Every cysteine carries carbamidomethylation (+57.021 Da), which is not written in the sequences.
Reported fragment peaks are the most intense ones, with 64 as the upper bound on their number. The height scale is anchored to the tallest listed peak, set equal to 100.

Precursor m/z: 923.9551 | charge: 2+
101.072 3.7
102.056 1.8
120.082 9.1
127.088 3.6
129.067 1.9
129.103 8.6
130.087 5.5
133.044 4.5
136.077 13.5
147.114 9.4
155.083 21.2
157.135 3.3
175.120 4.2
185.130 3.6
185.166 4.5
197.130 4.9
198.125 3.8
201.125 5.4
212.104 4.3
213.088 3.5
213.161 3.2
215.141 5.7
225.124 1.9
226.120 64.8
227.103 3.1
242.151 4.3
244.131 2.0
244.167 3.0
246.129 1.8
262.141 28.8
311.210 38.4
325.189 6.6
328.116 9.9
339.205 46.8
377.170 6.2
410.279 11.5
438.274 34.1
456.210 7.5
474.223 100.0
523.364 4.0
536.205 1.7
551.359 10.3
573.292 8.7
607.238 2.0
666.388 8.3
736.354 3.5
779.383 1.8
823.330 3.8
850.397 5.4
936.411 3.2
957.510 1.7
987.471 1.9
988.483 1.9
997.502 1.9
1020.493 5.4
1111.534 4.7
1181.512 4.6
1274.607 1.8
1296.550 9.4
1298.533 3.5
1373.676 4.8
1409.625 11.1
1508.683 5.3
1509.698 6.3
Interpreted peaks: 147.114: y1; 262.141: y2; 377.170: y3; 474.223: y4; 573.292: y5; 736.354: y6; 1181.512: y10; 1296.550: y11; 1409.625: y12; 155.083: b2; 226.120: b3; 339.205: b4; 438.274: b5; 551.359: b6; 666.388: b7; 1274.607: b12; 1373.676: b13; 129.103: y1-H2O; 130.087: y1-NH3; 244.131: y2-H2O; 456.210: y4-H2O; 127.088: a2; 198.125: a3; 311.210: a4; 410.279: a5; 523.364: a6; 101.072: int. GA-CO; 129.067: int. GA; 157.135: int. AI-CO; 185.130: int. AI; 185.166: int. IV-CO; 197.130: int. VP; 213.088: int. PD; 213.161: int. IV; 242.151: int. GAI; 328.116: int. PDD; 133.044: imm. C(cam); 136.077: imm. Y
Possible peptides:
1. PGAIVIDCGIN[+0.9840]YVPDDK (prob. 99%)
Modified residues: deamidation on N11 | Theoretical neutral mass: 1845.8819 Da | Share of listed intensity explained: 84% | Protein: C-1-tetrahydrofolate synthase, cytoplasmic (MTHFD1, P11586) | Location: 229-245

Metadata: The sample comes from Homo sapiens. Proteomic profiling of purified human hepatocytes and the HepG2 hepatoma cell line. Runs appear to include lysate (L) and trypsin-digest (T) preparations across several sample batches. The sample: method: Q Exactive, LC-MS/MS. The digesting enzyme was trypsin. Fragment ions were generated by HCD.